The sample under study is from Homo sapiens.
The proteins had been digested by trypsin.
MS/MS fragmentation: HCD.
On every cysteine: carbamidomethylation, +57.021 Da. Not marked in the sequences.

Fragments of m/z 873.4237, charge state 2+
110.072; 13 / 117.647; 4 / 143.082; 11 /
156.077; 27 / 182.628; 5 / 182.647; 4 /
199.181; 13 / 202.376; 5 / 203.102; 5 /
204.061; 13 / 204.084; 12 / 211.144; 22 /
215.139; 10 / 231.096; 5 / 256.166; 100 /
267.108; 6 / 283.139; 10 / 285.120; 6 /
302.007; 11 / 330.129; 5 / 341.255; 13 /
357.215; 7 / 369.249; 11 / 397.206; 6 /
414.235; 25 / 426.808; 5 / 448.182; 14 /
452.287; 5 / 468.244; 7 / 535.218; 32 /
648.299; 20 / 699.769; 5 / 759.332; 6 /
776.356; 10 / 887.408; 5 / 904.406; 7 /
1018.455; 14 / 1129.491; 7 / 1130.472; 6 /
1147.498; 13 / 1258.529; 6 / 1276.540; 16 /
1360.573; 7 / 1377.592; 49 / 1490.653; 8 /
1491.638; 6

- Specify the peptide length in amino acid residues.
  15 residues.

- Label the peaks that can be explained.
  immonium H	110.072
b2	143.082
y1	156.077
int(TE-CO)	203.102
int(IT)	215.139
int(TE)	231.096
b3	256.166
y2-H2O	267.108
y2	285.120
a4	341.255
b4	369.249
y3	448.182
b5-H2O	452.287
y4	535.218
y5	648.299
y6-NH3	759.332
y6	776.356
y7	904.406
y8	1018.455
y9-H2O	1129.491
y9-NH3	1130.472
y9	1147.498
y10-H2O	1258.529
y10	1276.540
y11-NH3	1360.573
y11	1377.592

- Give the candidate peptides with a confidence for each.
  AALITEENQQLSYEH [very high]

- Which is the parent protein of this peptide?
  Titin (TTN, Q8WZ42), residues 3765 to 3779.

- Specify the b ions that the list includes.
  b2, b3 and b4.